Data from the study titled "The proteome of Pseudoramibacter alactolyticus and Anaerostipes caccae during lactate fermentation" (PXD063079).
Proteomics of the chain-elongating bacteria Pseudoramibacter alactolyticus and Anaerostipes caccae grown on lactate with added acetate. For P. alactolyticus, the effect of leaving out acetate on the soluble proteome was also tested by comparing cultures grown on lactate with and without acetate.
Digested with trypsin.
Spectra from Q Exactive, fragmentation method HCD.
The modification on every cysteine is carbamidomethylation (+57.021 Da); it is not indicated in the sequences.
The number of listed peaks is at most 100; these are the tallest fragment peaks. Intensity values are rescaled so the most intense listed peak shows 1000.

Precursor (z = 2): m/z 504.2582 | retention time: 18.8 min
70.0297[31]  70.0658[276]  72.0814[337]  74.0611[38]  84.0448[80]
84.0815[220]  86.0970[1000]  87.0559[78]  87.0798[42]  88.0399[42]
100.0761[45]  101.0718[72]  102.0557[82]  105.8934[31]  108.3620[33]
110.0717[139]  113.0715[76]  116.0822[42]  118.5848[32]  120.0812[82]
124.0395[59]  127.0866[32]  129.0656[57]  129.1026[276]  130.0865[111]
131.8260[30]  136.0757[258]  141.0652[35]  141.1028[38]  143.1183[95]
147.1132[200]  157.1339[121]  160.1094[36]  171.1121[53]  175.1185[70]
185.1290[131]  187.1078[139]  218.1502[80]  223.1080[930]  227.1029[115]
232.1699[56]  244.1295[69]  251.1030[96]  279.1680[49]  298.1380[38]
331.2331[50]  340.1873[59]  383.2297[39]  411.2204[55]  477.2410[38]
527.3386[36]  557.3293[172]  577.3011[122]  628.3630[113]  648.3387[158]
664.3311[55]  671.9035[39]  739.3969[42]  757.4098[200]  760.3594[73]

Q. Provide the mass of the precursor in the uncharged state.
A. 1006.502 Da, from (m/z − 1.00728) × 2.

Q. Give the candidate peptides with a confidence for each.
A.
- SYEAPEIAK [confident, 99%]

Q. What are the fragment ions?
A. y1 at 147.1132 | y2 at 218.1502 | y3 at 331.2331 | y5 at 557.3293 | y5²⁺ at 279.1680 | y6 at 628.3630 | y7 at 757.4098 | b2 at 251.1030 | y1-H2O at 129.1026 | y1-NH3 at 130.0865 | y7-H2O at 739.3969 | a2 at 223.1080 | int(IA-CO) at 157.1339 | int(IA) at 185.1290 | int(PE) at 227.1029 | int(EAP) at 298.1380 | int(PEI) at 340.1873 | Imm-P at 70.0658 | Imm-E-H2O at 84.0448 | Imm-K-NH3 at 84.0815 | Imm-L/I at 86.0970 | Imm-E at 102.0557 | Imm-Y at 136.0757

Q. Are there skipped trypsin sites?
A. Zero.